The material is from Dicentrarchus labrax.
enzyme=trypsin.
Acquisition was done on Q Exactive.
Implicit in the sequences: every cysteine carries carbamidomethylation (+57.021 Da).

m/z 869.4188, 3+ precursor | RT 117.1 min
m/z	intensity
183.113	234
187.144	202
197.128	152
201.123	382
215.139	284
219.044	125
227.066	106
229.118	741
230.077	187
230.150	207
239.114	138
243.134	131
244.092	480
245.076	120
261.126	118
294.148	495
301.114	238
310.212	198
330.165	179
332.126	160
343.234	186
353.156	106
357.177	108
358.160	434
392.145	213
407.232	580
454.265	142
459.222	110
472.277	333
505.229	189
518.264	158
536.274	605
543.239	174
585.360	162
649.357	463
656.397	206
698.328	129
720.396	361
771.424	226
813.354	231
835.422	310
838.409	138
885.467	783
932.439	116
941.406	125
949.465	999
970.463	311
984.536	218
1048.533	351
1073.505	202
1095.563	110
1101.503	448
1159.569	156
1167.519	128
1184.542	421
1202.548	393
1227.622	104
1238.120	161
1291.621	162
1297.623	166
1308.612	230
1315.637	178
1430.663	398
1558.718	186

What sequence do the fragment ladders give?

Precursor at m/z 869.4188 and 3+, hence neutral mass 2605.235 Da.

Start at 19.018 (water plus a proton) and follow the y series from the C-terminus:
y2 294.148: +275.130 = possibly F + Q, or K + M(+15.99)
y3 407.232: +113.084 = L/I
y4 536.274: +129.042 = E
y5 649.357: +113.083 = L/I
y6 720.396: +71.039 = A
y7 835.422: +115.026 = D
y8 949.465: +114.043 = N
y9 1048.533: +99.068 = V
y11 1291.621: +243.088 = possibly D + Q, or E + N, or G + W
From the final y ion to the full peptide (MH+): 1314.62 = a gap that this step does not resolve

b series, N-terminal residue first, counted from a proton (1.007):
b2 229.118: +228.111 = possibly D + L/I, or E + V, or M + P
b3 358.160: +129.042 = E
b4 505.229: +147.069 = F
b 970.463: +465.234 = a gap that this step does not resolve
b 1101.503: +131.040 = M
b 1202.548: +101.045 = T
b 1315.637: +113.089 = L/I
b 1430.663: +115.026 = D
b 1558.718: +128.055 = Q

From these steps alone: {228.111}EF{465.234}MTLDQVNDALEL{275.130}. I and L are not distinguished.

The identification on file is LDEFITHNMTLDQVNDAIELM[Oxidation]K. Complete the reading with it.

LD accounts for the 228.111 gap (calc. 228.111).
ITHN accounts for the 465.234 gap (calc. 465.234).
M[Oxidation]K accounts for the 275.130 gap (calc. 275.130).
Its calculated mass is 2605.240 Da, and the precursor gives 2605.235.

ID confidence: high, 99%
Matched peaks: {"y2": 294.148, "y3": 407.232, "y4": 536.274, "y5": 649.357, "y6": 720.396, "y7": 835.422, "y8": 949.465, "y9": 1048.533, "y11": 1291.621, "b2": 229.118, "b3": 358.160, "b4": 505.229, "b8": 970.463, "b9": 1101.503, "b10": 1202.548, "b11": 1315.637, "b12": 1430.663, "b13": 1558.718, "y2-CH4SO": 230.150, "y3-CH4SO": 343.234, "y4-CH4SO": 472.277, "y4-H2O": 518.264, "y5-CH4SO": 585.360, "y6-CH4SO": 656.397, "y7-CH4SO": 771.424, "y8-CH4SO": 885.467, "y8-NH3": 932.439, "y9-CH4SO": 984.536, "y10-NH3": 1159.569, "y11-CH4SO": 1227.622, "b7-H2O": 838.409, "b10-H2O": 1184.542, "b11-H2O": 1297.623, "a2": 201.123, "a3": 330.165, "a9": 1073.505, "int IT-CO": 187.144, "int IT-H2O": 197.128, "int IT": 215.139, "int DE-H2O": 227.066, "int ND": 230.077, "int TH": 239.114, "int IE": 243.134, "int DQ": 244.092, "int DE": 245.076, "int LM[Oxidation]": 261.126, "int NDA": 301.114, "int THN": 353.156, "int LDQ": 357.177, "int DEF": 392.145}